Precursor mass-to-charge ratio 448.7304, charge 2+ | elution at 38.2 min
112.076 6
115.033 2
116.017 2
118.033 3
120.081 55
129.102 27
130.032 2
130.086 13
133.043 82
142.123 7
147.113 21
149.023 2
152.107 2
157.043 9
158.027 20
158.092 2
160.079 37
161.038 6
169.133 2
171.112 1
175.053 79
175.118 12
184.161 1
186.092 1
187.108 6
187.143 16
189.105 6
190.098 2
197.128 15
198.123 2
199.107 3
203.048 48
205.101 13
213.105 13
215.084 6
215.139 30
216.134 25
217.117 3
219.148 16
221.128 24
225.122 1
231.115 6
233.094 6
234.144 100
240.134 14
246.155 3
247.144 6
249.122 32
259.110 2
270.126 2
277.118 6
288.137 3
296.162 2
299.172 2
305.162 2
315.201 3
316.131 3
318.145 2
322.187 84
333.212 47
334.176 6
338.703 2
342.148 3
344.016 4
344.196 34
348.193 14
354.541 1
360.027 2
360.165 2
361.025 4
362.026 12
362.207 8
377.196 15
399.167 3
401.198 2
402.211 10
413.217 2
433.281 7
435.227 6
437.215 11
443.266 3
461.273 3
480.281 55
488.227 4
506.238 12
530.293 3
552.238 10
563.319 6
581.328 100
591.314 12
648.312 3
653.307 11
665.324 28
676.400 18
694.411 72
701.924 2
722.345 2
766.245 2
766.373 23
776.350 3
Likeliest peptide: (ac)-C(cam)LTFVSK
Match probability: 0.99
Close rivals: none
Modified residues: acetylation on the N-terminus and carbamidomethylation on C1
Molecular formula: C40H65N9O12S
Monoisotopic mass: 895.4473 Da
Mass error: -1.2 ppm
Explained intensity: 66%
Backbone bonds with an ion: 6 of 6
Protein: Actin-related protein 2/3 complex subunit 1A (ARPC1A, Q92747)
Location: 279-285
Marked peaks: y2 234.144; y5 581.328; imm. C(cam) 133.043; a1 175.053; y6 694.411; y4 480.281; imm. F 120.081; b1 203.048; y3 333.212; int. LTF-H2O 344.196; int. TF 249.122; int. LT 215.139; y1-H2O 129.102; y2-H2O 216.134; int. TF-CO 221.128; y1 147.113; y6-H2O 676.400; int. LT-CO 187.143; int. FV-CO 219.148; int. LT-H2O 197.128; int. TFV 348.193; y1-NH3 130.086; int. LTF 362.207; int. FVS 334.176; y5-H2O 563.319; int. VS 187.108; int. FV 247.144; y3-H2O 315.201; b2 316.131; int. LTFV 461.273; y2-NH3 217.117; a2 288.137; b3-H2O 399.167; y6-H2O 2+ 338.703

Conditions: Organism(s): Homo sapiens. Fragmentation technique: HCD.